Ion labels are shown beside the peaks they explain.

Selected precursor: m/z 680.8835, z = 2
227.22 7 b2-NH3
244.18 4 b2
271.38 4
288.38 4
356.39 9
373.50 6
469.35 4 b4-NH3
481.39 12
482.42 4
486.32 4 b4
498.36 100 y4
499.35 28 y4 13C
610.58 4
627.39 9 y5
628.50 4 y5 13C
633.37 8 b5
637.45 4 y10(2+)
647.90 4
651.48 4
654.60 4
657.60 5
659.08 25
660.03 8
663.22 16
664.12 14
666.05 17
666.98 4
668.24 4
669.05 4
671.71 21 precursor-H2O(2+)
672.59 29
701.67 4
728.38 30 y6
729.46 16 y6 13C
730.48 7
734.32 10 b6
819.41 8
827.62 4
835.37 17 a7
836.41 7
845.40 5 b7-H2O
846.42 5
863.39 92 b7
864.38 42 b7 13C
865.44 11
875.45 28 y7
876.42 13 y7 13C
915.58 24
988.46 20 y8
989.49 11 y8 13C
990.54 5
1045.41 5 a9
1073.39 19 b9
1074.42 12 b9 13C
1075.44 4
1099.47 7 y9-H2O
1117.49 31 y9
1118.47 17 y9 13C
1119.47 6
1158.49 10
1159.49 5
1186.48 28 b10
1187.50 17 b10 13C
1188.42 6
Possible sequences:
- SRELFTEPILR 0.99
Elemental formula: C61H101N17O18
Monoisotopic mass: 1359.7510 Da
Intensity explained: 68%
Backbone bonds with an ion: 9 of 10
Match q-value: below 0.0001
Protein: Phosphoglycerate kinase (BEMITA_LOCUS3246, A0A7S5HFZ0)
Location: 318-328
Protein's organism: Bemisia tabaci
Measured neutral mass: 1359.752 Da

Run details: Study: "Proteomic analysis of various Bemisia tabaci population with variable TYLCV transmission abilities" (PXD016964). Sample source (organism): Bemisia tabaci. Adults ground in liquid nitrogen, TCA-acetone precipitation, urea solubilisation, DTT reduction, MMTS blocking, trypsin digestion, SPE desalting; nanoLC C18 on LTQ Orbitrap Velos, top-10 DDA, triplicate injections with blanks. Conditions of this sample: material: whole adult insects; medium: cotton seedlings. Peptides were produced with trypsin as the protease. MS used: LTQ Orbitrap Velos. Fragments were measured at unit resolution, so match them within 0.5 m/z.